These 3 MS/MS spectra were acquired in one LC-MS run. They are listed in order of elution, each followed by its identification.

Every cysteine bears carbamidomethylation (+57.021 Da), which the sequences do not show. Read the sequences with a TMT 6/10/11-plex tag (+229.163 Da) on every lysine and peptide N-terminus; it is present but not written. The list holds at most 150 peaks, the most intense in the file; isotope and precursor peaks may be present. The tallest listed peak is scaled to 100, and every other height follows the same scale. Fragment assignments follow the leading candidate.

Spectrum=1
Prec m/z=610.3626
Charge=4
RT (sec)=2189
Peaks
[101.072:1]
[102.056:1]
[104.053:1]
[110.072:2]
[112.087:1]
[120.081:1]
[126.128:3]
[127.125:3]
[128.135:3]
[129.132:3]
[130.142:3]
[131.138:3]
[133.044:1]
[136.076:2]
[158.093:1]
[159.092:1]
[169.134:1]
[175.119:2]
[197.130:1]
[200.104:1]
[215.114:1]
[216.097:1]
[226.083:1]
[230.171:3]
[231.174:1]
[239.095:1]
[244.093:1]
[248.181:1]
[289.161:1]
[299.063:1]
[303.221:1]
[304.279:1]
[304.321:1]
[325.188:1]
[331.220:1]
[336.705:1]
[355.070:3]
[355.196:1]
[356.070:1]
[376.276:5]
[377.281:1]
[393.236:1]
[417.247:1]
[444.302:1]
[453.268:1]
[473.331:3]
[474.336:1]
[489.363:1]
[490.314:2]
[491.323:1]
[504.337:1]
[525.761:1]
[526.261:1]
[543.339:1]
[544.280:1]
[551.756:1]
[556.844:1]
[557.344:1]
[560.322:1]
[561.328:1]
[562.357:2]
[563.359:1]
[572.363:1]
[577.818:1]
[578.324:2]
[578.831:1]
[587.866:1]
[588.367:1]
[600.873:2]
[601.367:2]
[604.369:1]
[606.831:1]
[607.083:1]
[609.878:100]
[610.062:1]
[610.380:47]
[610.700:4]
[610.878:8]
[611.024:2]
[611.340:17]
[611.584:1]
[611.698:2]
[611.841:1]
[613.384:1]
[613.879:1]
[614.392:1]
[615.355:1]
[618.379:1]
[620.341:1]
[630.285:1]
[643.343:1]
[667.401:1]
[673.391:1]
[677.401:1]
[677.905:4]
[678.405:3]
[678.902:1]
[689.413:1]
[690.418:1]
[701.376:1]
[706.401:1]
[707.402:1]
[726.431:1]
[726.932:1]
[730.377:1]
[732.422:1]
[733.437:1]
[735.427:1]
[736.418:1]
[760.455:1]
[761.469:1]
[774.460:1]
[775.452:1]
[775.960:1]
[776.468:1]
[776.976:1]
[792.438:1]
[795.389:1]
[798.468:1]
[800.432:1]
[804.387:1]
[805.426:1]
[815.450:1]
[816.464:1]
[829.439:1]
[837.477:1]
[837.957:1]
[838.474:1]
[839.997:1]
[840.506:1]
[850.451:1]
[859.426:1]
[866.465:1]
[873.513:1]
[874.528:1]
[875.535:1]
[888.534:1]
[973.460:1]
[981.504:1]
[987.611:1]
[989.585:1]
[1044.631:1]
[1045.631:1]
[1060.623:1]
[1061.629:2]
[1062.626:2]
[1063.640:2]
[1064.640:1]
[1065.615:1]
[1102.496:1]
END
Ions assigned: 376.276 y1, 677.905 b8++, 230.171 cleaved tag, 678.405 b8++ isotope, 126.128 tag reporter, 130.142 tag reporter, 131.138 tag reporter, 129.132 tag reporter, 127.125 tag reporter, 128.135 tag reporter, 490.314 y2, 101.072 immonium Q, 618.379 y3, 775.960 b10++, 613.384 b7++, 331.220 a1, 689.413 y4, 556.844 b6++, 776.468 b10++ isotope, 102.056 immonium E, 726.431 b9++, 726.932 b9++ isotope, 325.188 internal-PVQ, 678.902 b8++ 2nd isotope, 760.455 y5, 377.281 y1 isotope, 604.369 b7-H2O++, 231.174 cleaved tag isotope, 557.344 b6++ isotope, 839.997 b11++, 776.976 b10++ 2nd isotope
Top candidate: EKLPGELEPVQAAQNK [almost certain]

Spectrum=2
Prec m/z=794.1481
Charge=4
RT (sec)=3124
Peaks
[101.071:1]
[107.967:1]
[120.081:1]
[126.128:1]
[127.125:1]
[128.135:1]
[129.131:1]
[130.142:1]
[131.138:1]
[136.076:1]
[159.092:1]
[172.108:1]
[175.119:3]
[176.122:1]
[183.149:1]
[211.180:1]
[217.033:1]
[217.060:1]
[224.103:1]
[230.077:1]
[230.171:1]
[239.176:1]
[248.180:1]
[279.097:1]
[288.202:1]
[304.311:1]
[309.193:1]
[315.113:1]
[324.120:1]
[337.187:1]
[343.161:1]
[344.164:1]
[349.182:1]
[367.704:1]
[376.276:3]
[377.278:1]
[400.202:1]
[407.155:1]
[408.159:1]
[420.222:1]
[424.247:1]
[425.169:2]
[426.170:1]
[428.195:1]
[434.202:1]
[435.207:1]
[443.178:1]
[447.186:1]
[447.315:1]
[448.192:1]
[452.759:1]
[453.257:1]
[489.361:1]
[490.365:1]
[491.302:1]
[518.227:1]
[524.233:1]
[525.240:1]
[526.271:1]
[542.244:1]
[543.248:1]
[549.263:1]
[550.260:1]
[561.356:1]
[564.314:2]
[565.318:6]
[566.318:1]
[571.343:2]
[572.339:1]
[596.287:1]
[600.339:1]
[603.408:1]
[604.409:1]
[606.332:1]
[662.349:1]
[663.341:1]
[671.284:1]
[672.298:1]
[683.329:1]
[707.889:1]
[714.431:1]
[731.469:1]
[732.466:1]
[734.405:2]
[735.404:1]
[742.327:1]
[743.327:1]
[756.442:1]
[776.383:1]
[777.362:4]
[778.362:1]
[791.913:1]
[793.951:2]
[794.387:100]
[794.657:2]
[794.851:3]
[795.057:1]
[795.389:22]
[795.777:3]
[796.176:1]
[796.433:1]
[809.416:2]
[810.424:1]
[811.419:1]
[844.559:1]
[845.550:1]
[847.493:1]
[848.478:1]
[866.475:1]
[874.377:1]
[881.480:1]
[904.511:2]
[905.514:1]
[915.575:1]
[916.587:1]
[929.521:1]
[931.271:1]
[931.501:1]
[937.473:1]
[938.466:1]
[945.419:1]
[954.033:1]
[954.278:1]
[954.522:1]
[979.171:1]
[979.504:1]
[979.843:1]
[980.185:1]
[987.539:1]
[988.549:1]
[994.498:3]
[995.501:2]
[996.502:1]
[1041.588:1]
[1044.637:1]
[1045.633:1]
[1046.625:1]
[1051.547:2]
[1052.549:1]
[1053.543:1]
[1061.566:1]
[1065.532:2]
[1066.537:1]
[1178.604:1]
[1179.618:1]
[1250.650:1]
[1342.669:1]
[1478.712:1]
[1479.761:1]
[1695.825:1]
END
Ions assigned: 994.498 y9, 175.119 y1, 1051.547 b8, 734.405 b5, 1065.532 y10, 571.343 b4, 809.416 y7, 904.511 b7, 995.501 y9 isotope, 136.076 immonium Y, 662.349 y6, 1052.549 b8 isotope, 315.113 internal-PGC, 120.081 immonium F, 447.186 internal-PAYD, 549.263 y5, 1066.537 y10 isotope, 847.493 b6, 230.171 cleaved tag, 128.135 tag reporter, 127.125 tag reporter, 131.138 tag reporter, 129.131 tag reporter, 126.128 tag reporter, 905.514 b7 isotope, 130.142 tag reporter, 420.222 y4, 735.404 b5 isotope, 810.424 y7 isotope, 518.227 internal-PAYDA, 937.473 y8, 996.502 y9 2nd isotope, 1695.825 y16, 428.195 internal-PGCL, 176.122 y1 isotope, 1178.604 y11, 596.287 internal-PGCLPA, 448.192 internal-PAYD isotope, 349.182 y3, 101.071 immonium Q, 1179.618 y11 isotope
Top candidate: GQGVYLGM(ox)PGCLPAYDALAGQFIEASSR [almost certain]

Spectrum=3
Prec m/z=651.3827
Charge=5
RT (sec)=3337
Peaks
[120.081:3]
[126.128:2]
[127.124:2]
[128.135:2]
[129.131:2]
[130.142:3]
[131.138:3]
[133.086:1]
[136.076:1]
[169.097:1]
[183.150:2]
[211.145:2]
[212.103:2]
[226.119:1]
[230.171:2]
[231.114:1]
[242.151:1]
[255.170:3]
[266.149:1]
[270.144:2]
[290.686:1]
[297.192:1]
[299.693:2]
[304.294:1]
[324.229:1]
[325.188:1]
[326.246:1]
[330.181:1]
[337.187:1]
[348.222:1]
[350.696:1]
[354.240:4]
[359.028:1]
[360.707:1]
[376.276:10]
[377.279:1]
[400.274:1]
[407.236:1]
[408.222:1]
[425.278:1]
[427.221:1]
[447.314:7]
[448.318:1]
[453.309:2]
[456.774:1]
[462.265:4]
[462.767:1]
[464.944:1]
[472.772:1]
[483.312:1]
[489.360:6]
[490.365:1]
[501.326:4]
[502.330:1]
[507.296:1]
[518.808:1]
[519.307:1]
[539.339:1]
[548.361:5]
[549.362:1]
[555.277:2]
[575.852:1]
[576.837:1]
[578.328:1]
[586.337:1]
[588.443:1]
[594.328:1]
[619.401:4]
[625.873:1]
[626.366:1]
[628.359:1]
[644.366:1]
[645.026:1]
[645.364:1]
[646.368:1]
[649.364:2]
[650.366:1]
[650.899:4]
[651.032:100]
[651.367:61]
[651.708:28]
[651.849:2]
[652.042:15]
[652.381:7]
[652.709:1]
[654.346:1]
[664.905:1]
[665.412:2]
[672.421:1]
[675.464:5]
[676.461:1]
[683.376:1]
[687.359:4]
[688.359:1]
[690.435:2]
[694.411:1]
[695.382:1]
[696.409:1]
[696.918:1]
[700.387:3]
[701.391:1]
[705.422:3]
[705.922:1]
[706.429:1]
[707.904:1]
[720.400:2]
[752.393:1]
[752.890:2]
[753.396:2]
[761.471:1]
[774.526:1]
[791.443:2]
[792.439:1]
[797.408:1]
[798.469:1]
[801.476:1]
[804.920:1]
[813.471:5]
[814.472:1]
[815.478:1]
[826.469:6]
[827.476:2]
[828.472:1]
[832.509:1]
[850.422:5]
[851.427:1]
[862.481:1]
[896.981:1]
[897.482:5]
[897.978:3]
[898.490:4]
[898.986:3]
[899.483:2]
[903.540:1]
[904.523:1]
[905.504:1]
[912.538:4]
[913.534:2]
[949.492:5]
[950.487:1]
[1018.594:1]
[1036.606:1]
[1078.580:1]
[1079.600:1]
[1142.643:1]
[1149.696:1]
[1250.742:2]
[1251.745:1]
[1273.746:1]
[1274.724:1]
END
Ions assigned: 376.276 y1, 447.314 y2, 826.469 b6, 548.361 y3, 501.326 b3, 619.401 y4, 705.422 y14++, 131.138 tag reporter, 130.142 tag reporter, 128.135 tag reporter, 129.131 tag reporter, 827.476 b6 isotope, 126.128 tag reporter, 230.171 cleaved tag, 1250.742 b10, 690.435 y5, 127.124 tag reporter, 212.103 internal-PGG, 270.144 internal-TPA, 705.922 y14++ isotope, 761.471 y6, 448.318 y2 isotope, 377.279 y1 isotope, 408.222 internal-PPAAA, 325.188 internal-PGGL, 696.409 y14-H2O++, 483.312 b3-H2O, 549.362 y3 isotope, 1018.594 b8-H2O, 337.187 internal-PPAA, 706.429 y14++ 2nd isotope, 1036.606 b8, 1149.696 b9, 903.540 y8, 1251.745 b10 isotope, 828.472 b6 2nd isotope, 507.296 internal-PPAAAV, 672.421 y5-H2O, 242.151 internal-AAV, 324.229 internal-PLL, 425.278 internal-PLLT, 832.509 y7, 400.274 b2, 502.330 b3 isotope, 905.504 b7-H2O, 266.149 internal-PPA
Top candidate: AVTPPMPLLTPATPGGLPPAAAVAAAAATAK [highly likely]

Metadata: Sample organism: Rattus norvegicus. Recorded for this sample: material: adenohypophysis; multiplexed conditions: negative control and GnRH (gonadorelin) treated. The protease used was trypsin. Peptides were fragmented with HCD and the spectra were recorded on Q Exactive HF.